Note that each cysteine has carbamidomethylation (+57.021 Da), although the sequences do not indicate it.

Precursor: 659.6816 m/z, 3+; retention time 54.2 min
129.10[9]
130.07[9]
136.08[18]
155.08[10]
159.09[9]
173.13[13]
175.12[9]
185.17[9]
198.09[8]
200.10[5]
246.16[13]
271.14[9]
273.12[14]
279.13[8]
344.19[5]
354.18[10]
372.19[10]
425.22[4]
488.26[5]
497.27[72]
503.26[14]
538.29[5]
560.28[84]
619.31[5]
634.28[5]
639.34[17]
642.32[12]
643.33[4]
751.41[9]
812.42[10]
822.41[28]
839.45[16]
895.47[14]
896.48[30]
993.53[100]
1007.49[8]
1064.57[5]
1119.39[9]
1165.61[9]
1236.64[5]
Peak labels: y1-18 129.10; immonium Y 136.08; int. PG 155.08; b3-18 198.09; int. AQ 200.10; int. AQA 271.14; b4 273.12; a5 344.19; b5-18 354.18; b5 372.19; b6-18 425.22; y9-18^2 488.26; y9^2 497.27; y4 538.29; int. PGSITY 619.31; y5 639.34; b8 642.32; b10 812.42; y7 839.45; b11-18 895.47; y8 896.48; y9 993.53; y10 1064.57; y11 1165.61; y12 1236.64
Proposed sequence: GSAGVAQAVATAPGSITYVEK, probability 0.99
Molecular formula: C86H141N23O30
Theoretical neutral mass: 1976.0215 Da
Error: +0.8 ppm
Intensity explained: 64%
Bonds covered: 11 of 20
Neutral mass: 1976.023 Da

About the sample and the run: Digestion enzyme: trypsin. The instrument was Q Exactive, and the fragmentation method was HCD.